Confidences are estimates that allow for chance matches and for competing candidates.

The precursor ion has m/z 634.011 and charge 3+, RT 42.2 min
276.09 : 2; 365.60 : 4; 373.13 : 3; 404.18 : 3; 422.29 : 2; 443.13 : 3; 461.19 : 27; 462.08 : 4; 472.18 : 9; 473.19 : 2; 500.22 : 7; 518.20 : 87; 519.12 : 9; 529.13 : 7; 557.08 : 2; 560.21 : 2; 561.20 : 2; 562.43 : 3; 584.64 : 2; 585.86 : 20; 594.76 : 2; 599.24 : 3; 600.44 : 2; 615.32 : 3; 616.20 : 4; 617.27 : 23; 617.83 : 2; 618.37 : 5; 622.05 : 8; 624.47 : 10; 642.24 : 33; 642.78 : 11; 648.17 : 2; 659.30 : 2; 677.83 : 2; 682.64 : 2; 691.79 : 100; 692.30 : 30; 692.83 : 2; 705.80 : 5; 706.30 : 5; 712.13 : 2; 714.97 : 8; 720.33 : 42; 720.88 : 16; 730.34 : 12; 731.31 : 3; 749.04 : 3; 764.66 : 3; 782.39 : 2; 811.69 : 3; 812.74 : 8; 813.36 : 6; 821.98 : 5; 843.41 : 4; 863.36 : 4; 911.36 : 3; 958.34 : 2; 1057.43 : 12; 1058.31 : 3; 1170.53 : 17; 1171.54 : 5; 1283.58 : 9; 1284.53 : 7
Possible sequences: {"SGIDVGSINDVILVGGQTR": "99%"}
Modifications: none | Share of listed intensity explained: 72% | Backbone bonds with an ion: 12 of 18 | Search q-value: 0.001 | Neutral mass: 1899.011 Da | Specificity: one end was not made by the enzyme | Order not fixed by the main ion series: S1-I3, G6-S7, I8-D10, V11-I12
Peak identities:
- 276.09: y2
- 373.13: b4
- 404.18: y3
- 443.13: y4-H2O
- 461.19: y4
- 462.08: y4 isotope
- 472.18: b5
- 473.19: b5 isotope
- 500.22: y5-H2O
- 518.20: y5
- 519.12: y5 isotope
- 585.86: b12 2+
- 616.20: b7
- 617.27: y6
- 642.24: b13 2+
- 691.79: b14 2+
- 705.80: y14-H2O 2+
- 714.97: y14 2+
- 720.33: b15 2+
- 730.34: y7
- 731.31: y7 isotope
- 749.04: b16 2+
- 821.98: y16 2+
- 863.36: b18 2+
- 958.34: b10
- 1057.43: b11 or y10
- 1170.53: b12
- 1283.58: b13

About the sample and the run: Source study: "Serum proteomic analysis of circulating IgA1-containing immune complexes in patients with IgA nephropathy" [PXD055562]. Experimental condition: organism: Homo sapiens; material: blood serum; extract: polymeric IgA1 fraction. Digestion protease: trypsin. Note that the instrument was LTQ Orbitrap Velos. Expect fragment mass errors of up to 0.5 m/z.